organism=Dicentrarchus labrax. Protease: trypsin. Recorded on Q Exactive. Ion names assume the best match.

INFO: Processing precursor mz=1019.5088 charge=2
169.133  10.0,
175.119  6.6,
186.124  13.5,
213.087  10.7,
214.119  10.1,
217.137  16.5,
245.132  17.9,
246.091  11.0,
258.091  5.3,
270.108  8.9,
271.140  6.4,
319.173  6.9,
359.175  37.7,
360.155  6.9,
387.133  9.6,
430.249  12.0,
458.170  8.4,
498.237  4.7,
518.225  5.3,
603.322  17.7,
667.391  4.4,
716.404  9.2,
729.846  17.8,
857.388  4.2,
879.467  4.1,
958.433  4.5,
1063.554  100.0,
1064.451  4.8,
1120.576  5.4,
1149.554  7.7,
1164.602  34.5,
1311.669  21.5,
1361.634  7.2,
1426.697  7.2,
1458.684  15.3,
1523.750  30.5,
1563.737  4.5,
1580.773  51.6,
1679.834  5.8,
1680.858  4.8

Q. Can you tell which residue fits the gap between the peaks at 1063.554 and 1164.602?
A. The interval measures 101.048 and matches threonine (T), residue mass 101.048.

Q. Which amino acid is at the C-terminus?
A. R, that is, arginine.

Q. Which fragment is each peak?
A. y10 1063.554, y15 1580.773, b3 359.175, y11 1164.602, y14 1523.750, y12 1311.669, b2 245.132, y6 603.322, a2 217.137, int NV-CO 186.124, int MN 246.091, int PD 213.087, int NV 214.119, y7 716.404, int GPD 270.108, y13 1426.697, int PDF 360.155, y3 319.173, y1 175.119, int NVG 271.140, y16 1679.834, b5-NH3 498.237, y15-NH3 1563.737, b9-NH3 958.433, b8-NH3 857.388, y8 879.467

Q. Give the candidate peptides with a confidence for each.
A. LMNVGPDFTPSYLGNLGSR [firm]

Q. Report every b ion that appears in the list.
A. b2 and b3.

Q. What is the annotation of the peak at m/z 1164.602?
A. m/z 1164.602 is y11: the last 11 residues (TPSYLGNLGSR), charge 1+.

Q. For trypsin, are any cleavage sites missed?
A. None.